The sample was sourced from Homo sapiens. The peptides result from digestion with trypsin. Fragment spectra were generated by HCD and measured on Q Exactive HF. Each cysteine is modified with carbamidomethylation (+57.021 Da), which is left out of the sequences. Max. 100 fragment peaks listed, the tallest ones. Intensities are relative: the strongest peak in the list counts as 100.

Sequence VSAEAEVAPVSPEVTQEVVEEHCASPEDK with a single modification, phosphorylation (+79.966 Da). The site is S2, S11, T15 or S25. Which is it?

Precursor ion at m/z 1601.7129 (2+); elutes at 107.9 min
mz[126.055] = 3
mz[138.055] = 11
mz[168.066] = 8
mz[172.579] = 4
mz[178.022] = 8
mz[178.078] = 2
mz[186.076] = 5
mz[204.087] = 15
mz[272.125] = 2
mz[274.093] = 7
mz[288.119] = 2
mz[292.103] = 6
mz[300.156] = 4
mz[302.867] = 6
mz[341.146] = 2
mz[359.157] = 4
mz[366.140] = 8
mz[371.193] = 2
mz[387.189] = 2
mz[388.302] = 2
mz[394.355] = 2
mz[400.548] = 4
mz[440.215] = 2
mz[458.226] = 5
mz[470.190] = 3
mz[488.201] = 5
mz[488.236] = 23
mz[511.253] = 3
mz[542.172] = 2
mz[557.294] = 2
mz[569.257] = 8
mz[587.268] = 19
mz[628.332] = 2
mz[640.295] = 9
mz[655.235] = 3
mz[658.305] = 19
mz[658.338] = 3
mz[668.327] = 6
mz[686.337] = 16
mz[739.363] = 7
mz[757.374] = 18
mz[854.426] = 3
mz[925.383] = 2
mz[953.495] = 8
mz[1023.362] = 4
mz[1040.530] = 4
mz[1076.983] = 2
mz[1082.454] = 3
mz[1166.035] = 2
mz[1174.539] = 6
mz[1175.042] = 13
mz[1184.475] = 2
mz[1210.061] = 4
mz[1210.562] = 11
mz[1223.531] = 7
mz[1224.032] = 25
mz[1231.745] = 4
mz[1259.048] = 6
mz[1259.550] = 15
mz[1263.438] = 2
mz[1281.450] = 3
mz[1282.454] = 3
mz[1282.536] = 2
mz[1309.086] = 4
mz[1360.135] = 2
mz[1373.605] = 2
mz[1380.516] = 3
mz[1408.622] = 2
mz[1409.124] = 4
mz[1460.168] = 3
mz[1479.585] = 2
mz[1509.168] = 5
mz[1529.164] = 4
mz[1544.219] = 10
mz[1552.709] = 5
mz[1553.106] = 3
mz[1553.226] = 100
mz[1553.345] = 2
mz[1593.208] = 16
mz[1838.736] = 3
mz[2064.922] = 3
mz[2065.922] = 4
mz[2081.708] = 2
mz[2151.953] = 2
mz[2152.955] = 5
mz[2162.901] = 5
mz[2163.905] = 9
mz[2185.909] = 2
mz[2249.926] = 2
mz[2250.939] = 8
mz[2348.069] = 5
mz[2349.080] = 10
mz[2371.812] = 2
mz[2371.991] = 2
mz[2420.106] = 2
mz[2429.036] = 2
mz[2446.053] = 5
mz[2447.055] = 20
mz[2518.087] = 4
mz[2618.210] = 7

The modification is located at S25, i.e. VSAEAEVAPVSPEVTQEVVEEHCAS[+79.9663]PEDK. The ion evidence from y5 at 655.235, y8 at 1023.362 and y11 at 1380.516 matches a modified S25 and not a modification on T15. A modification at S25 accounts for y8 at 1023.362, b11 at 1040.530 and y18 at 2162.901, whereas one at S11 does not. Checked against b6 at 587.268, b7 at 686.337 and b8 at 757.374: S25 fits, no fit for S2.

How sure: almost certain
Marked peaks: 488.236 = y4, 587.268 = b6, 757.374 = b8, 1593.208 = precursor-NH3 2+, 686.337 = b7, 1259.550 = y22 2+ 13C, 1175.042 = y21-H3PO4 2+ 13C, 1210.562 = y22-H3PO4 2+ 13C, 2349.080 = y21-H3PO4 13C, 2163.905 = y18 13C, 569.257 = b6-H2O, 953.495 = b10, 739.363 = b8-H2O, 1223.531 = y21 2+, 1174.539 = y21-H3PO4 2+, 1259.048 = y22 2+, 668.327 = b7-H2O, 2162.901 = y18, 2446.053 = y21, 458.226 = b5, 2152.955 = y19-H3PO4 13C, 2348.069 = y21-H3PO4, 1023.362 = y8, 2065.922 = y18-H3PO4 13C, 1210.061 = y22-H3PO4 2+, 359.157 = TQE internal, 300.156 = AEV internal, 1409.124 = y25 2+ 13C, 1040.530 = b11, 1380.516 = y11, 655.235 = y5, 1282.454 = y10 13C, 854.426 = b9, 1281.450 = y10, 2064.922 = y18-H3PO4, 658.338 = a7, 2151.953 = y19-H3PO4, 341.146 = TQE-H2O internal, 1263.438 = y10-H2O, 925.383 = y8-H3PO4, 387.189 = b4, 2429.036 = y21-NH3, 1479.585 = y12, 440.215 = b5-H2O, 272.125 = AEA internal, 288.119 = SAE internal, 371.193 = AEVA internal, 2249.926 = y19, 1408.622 = y25 2+, 1282.536 = y11-H3PO4